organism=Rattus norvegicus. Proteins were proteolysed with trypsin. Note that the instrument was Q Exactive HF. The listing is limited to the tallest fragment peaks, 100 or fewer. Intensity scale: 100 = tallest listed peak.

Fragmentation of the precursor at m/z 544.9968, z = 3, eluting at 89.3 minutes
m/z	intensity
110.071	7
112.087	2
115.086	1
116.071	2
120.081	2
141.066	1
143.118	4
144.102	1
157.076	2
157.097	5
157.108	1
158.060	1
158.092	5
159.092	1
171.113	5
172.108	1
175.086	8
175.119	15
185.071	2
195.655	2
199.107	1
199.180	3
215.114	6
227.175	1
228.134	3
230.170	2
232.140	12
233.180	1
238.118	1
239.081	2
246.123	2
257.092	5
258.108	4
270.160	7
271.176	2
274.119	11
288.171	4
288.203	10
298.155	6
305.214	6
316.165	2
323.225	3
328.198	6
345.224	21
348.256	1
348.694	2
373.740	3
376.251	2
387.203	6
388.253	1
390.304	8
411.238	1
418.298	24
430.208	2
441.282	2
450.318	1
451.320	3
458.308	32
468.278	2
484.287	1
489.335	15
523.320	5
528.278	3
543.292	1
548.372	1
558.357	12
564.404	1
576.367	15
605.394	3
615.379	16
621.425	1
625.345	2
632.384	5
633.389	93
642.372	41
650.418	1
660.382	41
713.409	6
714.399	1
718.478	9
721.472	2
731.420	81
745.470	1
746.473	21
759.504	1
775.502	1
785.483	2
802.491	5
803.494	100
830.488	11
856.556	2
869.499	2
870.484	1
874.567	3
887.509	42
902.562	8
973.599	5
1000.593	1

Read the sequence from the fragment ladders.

Precursor m/z = 544.9968, charge = 3+, neutral mass = 1631.969 Da.

Starting from water plus a proton (19.018), the y series reads from the C-terminus:
y1 175.119: +156.101 = R
y2 232.140: +57.021 = G
y3 345.224: +113.084 = L/I
y4 458.308: +113.084 = L/I
y? 660.382: +202.074 = possibly A + M, or D + S
y? 731.420: +71.038 = A
y? 830.488: +99.068 = V
y? 887.509: +57.021 = G
y? 1000.593: +113.084 = L/I
From the final y ion to the full peptide (MH+): 632.38 = a gap (residues unknown)

Take a proton (1.007) as the start and read the b series from the N-terminus:
b1 418.298: +417.291 = L/I with the terminal +304.21
b2 489.335: +71.037 = A
b3 576.367: +87.032 = S
b4 633.389: +57.022 = G
b5 746.473: +113.084 = L/I
b6 803.494: +57.021 = G
b7 902.562: +99.068 = V
b8 973.599: +71.037 = A

That gives [+304.2071]-LASGLGVA(202.074 Da)LLGR; these steps do not settle the rest. L = Leu or Ile.

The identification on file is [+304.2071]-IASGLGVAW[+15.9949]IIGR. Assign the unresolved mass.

Gap 202.074 -> W[+15.9949] (202.074)
Whole peptide: calculated 1631.968 Da, measured 1631.969.

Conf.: fairly high, 90%
Fragment matches: 112.087 (imm. R-NH3), 143.118 (int(GL-CO)), 157.097 (int(GV)), 157.108 (y1-H2O), 158.092 (y1-NH3), 159.092 (imm. W), 171.113 (int(GL)), 175.119 (y1), 199.180 (int(II-CO)), 215.114 (y2-NH3), 227.175 (int(II)), 228.134 (int(GLG)), 232.140 (y2), 246.123 (int(AW[+15.9949]-CO)), 274.119 (int(AW[+15.9949])), 288.171 (int(W[+15.9949]I-CO)), 305.214 (cleaved tag), 316.165 (int(W[+15.9949]I)), 328.198 (y3-NH3), 345.224 (y3), 387.203 (int(AW[+15.9949]I)), 390.304 (a1), 418.298 (b1), 430.208 (int(GVAW[+15.9949])), 441.282 (y4-NH3), 458.308 (y4), 489.335 (b2), 548.372 (a3), 558.357 (b3-H2O), 576.367 (b3), 605.394 (a4), 615.379 (b4-H2O), 633.389 (b4), 660.382 (y5), 714.399 (y6-NH3), 718.478 (a5), 731.420 (y6), 746.473 (b5), 775.502 (a6), 785.483 (b6-H2O), 803.494 (b6), 830.488 (y7), 870.484 (y8-NH3), 874.567 (a7), 887.509 (y8), 902.562 (b7), 973.599 (b8), 1000.593 (y9)